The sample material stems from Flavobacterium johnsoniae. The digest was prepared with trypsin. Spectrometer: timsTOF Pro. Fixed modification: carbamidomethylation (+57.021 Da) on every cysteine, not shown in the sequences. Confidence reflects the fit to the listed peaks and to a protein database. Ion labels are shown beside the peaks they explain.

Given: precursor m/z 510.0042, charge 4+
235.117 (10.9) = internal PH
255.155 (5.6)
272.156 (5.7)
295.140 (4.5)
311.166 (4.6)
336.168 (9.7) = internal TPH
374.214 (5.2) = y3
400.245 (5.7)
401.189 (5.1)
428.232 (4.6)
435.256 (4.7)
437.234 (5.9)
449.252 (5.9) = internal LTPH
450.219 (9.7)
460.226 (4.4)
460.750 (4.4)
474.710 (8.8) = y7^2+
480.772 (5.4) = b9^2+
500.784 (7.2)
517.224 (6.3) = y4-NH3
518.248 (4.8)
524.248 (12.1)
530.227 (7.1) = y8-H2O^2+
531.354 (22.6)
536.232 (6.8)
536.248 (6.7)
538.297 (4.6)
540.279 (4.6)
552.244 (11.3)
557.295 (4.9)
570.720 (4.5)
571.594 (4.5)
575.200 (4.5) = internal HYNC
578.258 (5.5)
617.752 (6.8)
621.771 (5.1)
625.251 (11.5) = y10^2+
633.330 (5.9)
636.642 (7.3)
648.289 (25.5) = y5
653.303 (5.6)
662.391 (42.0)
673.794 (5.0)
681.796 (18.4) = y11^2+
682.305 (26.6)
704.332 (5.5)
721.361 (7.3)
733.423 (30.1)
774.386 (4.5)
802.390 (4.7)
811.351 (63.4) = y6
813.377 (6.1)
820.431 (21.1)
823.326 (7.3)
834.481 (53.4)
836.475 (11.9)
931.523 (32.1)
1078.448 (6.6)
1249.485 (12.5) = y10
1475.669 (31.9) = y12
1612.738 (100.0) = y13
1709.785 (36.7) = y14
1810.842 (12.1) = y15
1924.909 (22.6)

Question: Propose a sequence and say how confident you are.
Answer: ILTPHILGDEHYNCAQR (confidence 99%)
Probable co-eluting peptide: SPTAMLGTIK (2+, m/z 509.78): y6 (662.391), y7 (733.423), y8 (834.481), y9 (931.523)